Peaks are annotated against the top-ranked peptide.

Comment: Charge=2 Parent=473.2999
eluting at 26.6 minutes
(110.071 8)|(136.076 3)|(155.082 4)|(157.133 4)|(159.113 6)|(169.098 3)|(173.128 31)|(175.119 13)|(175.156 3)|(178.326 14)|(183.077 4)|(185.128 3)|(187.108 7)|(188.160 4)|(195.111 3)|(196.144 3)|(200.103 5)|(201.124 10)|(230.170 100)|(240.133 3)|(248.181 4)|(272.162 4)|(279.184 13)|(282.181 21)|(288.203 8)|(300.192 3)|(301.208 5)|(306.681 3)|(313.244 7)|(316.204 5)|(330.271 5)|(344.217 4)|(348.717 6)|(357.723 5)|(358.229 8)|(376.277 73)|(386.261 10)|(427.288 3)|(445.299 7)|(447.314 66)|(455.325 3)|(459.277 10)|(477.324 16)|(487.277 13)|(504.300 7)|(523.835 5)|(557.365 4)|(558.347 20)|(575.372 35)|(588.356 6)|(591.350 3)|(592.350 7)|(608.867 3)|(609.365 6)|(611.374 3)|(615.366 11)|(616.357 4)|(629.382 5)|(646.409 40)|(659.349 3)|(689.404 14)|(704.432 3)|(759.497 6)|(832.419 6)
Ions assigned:
- 376.28: y1 +K[TMT6plex]
- 447.31: y2 +A
- 575.37: y3 +Q
- 646.41: y4 +A
- 759.50: y5 +L
- 187.11: b2 +VS
- 300.19: b3 +L
- 557.37: y3-H2O
- 558.35: y3-NH3
- 629.38: y4-NH3
- 169.10: b2-H2O
- 282.18: b3-H2O
- 159.11: a2
- 272.16: internal SLA
- 230.17: cleaved tag
ID: VSLAQAK[TMT6plex] (98%)
Mods: a TMT 6/10/11-plex tag on K7
Chemical formula: C39[13C]4H77N10[15N]O12
Monoisotopic mass: 944.5858 Da
Precursor error: -0.6 ppm
Share of listed intensity explained: 55%
Cleavages seen: 5 of 6
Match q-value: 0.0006

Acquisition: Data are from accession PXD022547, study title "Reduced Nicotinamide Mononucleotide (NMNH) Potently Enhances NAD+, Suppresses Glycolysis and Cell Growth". Organism: Homo sapiens. Sample conditions: material: cultured cells. For digestion, trypsin was used. Measured on Orbitrap Fusion Lumos (HCD).